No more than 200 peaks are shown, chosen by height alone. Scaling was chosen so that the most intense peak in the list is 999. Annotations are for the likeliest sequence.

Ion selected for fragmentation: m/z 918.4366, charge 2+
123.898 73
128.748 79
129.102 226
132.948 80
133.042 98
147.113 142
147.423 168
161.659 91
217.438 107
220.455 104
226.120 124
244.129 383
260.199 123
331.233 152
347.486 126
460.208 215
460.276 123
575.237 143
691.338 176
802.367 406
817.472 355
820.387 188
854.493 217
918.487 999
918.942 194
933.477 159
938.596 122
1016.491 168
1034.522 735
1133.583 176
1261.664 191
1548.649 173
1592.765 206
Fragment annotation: y1 (147.113); y2 (260.199); y3 (331.233); y4 (460.276); y6 (691.338); y7 (820.387); y8 (933.477); y9 (1034.522); y10 (1133.583); y11 (1261.664); y14 (1592.765); b2 (244.129); b4 (460.208); b5 (575.237); b7 (802.367); b9 (1016.491); y1-H2O (129.102); b2-H2O (226.120); imm(C(cam)) (133.042)
Hits:
* DKTDDQVTIEC(+57.02)AEAIK (0.99)
Calculated monoisotopic mass: 1834.8619 Da | Mass error: -1.7 ppm | Share of listed intensity explained: 59% | Bonds covered: 12 of 15 | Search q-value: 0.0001 | Precursor neutral mass: 1834.859 Da | Order not fixed by the main ion series: D1-K2, T3-D4, C11-A12

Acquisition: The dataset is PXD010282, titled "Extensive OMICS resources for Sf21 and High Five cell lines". Organisms in this study: Spodoptera frugiperda and Trichoplusia ni. Sample details: strain: High Five; material: cells; extract: tryptic peptides, high pH reversed-phase prefractionated; method: MaxQuant Andromeda peak list, HCD FTMS. The sample was digested using trypsin. Where isotope peaks gave a fragment's charge, it was converted to its singly charged m/z.